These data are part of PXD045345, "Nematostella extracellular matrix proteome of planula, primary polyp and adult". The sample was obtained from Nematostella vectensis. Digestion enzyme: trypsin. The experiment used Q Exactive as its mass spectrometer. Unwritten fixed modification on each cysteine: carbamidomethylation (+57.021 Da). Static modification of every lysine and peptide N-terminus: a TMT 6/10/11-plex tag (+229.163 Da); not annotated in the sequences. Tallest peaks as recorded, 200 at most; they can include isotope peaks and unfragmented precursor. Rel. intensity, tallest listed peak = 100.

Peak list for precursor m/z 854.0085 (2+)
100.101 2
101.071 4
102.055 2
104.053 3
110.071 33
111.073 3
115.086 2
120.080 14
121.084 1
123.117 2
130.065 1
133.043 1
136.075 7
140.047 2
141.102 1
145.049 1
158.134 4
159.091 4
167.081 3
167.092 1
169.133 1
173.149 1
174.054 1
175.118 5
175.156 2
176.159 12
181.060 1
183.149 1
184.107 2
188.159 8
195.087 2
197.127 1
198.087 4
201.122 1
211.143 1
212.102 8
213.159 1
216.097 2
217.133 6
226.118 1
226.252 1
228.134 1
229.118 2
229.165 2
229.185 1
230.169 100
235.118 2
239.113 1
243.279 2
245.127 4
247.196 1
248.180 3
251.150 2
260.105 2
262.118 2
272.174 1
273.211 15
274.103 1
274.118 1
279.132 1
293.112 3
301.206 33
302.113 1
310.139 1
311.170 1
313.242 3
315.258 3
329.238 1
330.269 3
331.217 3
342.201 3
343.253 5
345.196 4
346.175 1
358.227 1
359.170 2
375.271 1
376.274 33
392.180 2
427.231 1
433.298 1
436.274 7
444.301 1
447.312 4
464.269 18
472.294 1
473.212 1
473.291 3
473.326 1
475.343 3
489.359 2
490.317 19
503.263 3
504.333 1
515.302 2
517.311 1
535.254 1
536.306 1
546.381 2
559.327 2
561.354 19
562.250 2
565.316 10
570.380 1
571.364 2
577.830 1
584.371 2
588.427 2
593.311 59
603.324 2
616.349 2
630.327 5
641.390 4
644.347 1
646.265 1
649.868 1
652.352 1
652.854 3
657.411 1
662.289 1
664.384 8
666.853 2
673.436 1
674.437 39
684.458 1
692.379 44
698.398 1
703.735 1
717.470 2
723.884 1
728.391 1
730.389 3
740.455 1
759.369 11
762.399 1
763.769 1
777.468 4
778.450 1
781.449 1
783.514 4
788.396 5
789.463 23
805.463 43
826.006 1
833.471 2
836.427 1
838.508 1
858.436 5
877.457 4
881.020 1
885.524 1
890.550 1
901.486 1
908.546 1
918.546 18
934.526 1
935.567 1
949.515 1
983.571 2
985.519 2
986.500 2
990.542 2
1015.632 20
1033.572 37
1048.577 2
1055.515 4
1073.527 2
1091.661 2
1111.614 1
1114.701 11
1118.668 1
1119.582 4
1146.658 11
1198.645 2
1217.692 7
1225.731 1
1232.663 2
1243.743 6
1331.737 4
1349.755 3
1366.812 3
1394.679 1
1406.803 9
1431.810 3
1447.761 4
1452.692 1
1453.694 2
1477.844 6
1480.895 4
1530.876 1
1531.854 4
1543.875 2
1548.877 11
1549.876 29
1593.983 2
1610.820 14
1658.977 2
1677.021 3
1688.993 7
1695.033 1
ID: AYEVLIDLANK
Assignment confidence: confident
Could also be: none
Modified residues: only the fixed ones; Molecular formula: C73[13C]8H133N15[15N]2O22; Theoretical neutral mass: 1706.0020 Da; Matched intensity: 58%; Bonds covered: 10 of 10; Precursor neutral mass: 1706.002 Da; Order taken from the database: none
What each peak is: y1 = 376.274 | y2 = 490.317 | y3 = 561.354 | y4 = 674.437 | y5 = 789.463 | y7 = 1015.632 | y8 = 1114.701 | y9 = 1243.743 | y10 = 1406.803 | b1 = 301.206 | b2 = 464.269 | b3 = 593.311 | b4 = 692.379 | b5 = 805.463 | b6 = 918.546 | b7 = 1033.572 | b8 = 1146.658 | b9 = 1217.692 | b10 = 1331.737 | y2-NH3 = 473.291 | y4-NH3 = 657.411 | y6-NH3 = 885.524 | y9-H2O = 1225.731 | a1 = 273.211 | a2 = 436.274 | a3 = 565.316 | a4 = 664.384 | a5 = 777.468 | a6 = 890.550 | a8 = 1118.668 | internal EV-CO = 201.122 | internal VL = 213.159 | internal EV = 229.118 | internal YE = 293.112 | internal EVL = 342.201 | internal YEV = 392.180 | Imm-E = 102.055 | Imm-Y = 136.075 | tag ion = 230.169